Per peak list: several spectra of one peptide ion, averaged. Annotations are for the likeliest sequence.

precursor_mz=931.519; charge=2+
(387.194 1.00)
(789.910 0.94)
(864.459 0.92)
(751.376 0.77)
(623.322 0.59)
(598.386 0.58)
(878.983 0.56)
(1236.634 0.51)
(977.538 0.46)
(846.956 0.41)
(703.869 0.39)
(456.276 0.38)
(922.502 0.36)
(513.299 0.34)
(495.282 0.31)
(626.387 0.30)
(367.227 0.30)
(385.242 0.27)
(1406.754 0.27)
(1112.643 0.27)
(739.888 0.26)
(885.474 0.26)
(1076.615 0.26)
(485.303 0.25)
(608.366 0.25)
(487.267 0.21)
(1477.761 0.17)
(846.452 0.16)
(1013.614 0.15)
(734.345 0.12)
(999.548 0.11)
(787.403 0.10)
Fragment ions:
mz,ion
367.227,b4-H2O
385.242,b4
387.194,y3
456.276,b5
485.303,a6
495.282,b6-H2O
513.299,b6
598.386,a7
608.366,b7-H2O
623.322,y5
626.387,b7
703.869,y12^2+
734.345,y6-NH3
751.376,y6
789.910,y14^2+
846.452,y15^2+
864.459,y7
885.474,b9
922.502,precursor-H2O^2+
977.538,y8
1076.615,y9
1236.634,y10
1406.754,y12
1477.761,y13
Best match: LGITAGIC[+57.0215]VLIQHVPDR
Probability correct: 99%
Lower-ranked matches: none close
Calculated monoisotopic mass: 1861.0244 Da
Explained intensity: 83%
Residues the ladder does not order: L1-G2, H13-V14, P15-R17

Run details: Taxonomy: Zea mays. Fragmentation method: CID.